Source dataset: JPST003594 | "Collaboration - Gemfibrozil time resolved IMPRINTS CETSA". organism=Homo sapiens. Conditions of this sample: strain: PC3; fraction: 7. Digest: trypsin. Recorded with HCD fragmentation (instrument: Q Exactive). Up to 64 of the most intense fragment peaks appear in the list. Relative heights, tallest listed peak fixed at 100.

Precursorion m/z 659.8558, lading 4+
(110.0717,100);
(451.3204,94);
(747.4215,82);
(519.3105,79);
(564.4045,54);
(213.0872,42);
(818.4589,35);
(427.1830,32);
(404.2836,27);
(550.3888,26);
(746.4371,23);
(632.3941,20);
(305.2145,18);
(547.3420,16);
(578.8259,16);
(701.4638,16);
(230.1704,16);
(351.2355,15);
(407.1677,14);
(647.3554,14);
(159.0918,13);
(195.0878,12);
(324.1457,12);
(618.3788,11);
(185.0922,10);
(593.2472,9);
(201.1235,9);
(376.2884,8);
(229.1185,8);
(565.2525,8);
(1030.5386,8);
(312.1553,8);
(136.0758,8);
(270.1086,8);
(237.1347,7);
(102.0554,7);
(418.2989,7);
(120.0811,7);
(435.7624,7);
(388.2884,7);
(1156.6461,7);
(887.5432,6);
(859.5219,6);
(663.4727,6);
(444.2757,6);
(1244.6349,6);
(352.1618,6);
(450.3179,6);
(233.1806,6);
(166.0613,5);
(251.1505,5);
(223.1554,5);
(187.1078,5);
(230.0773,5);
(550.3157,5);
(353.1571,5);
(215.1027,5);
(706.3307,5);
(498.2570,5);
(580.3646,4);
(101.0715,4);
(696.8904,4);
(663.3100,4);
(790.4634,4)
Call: [TMTpro]-VDIDAPDVDVHGPDWHLK[TMTpro]
Confidence in the match: near certain
Close rivals: none
Elemental formula: C107[13C]14H184N26[15N]4O35 | Precursor error: +1.9 ppm | Intensity explained: 81% | Taxon: Homo sapiens | Precursor neutral mass: 2635.394 Da
What each peak is: 451.3204 y1 | 564.4045 y2 | 701.4638 y3 | 351.2355 y3(2+) | 887.5432 y4 | 444.2757 y4(2+) | 550.3157 y6(2+) | 1156.6461 y7 | 578.8259 y7(2+) | 647.3554 y8(2+) | 696.8904 y9(2+) | 404.2836 b1 | 519.3105 b2 | 632.3941 b3 | 747.4215 b4 | 818.4589 b5 | 1030.5386 b7 | 1244.6349 b9 | 435.7624 y4-NH3(2+) | 376.2884 a1 | 790.4634 a5 | 185.0922 int. PD-CO | 187.1078 int. DV-CO | 195.0878 int. HG | 201.1235 int. DI-CO | 213.0872 int. PD | 215.1027 int. DV | 223.1554 int. HL-CO | 229.1185 int. DI | 237.1347 int. VH | 251.1505 int. HL | 270.1086 int. GPD | 312.1553 int. PDV | 324.1457 int. WH | 352.1618 int. DVH | 407.1677 int. HGPD | 427.1830 int. PDVD | 663.3100 int. PDVDVH | 110.0717 imm(H) | 159.0918 imm(W) | 305.2145 intact tag